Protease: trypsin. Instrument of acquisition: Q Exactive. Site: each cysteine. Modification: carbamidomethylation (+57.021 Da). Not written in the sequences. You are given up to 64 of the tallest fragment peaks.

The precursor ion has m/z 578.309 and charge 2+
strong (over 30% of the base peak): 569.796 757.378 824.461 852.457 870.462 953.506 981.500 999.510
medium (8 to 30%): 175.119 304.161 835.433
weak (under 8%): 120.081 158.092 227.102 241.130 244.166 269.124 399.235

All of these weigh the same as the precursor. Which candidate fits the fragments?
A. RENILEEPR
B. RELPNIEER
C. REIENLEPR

B = RELPNIEER.

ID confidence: 0.99
Assigned peaks: 158.092 (y1-NH3) | 175.119 (y1) | 269.124 (b2-NH3) | 304.161 (y2) | 399.235 (b3) | 569.796 (prec-NH3^2) | 757.378 (y6) | 824.461 (a7) | 835.433 (b7-NH3) | 852.457 (b7) | 870.462 (y7) | 953.506 (a8) | 981.500 (b8) | 999.510 (y8)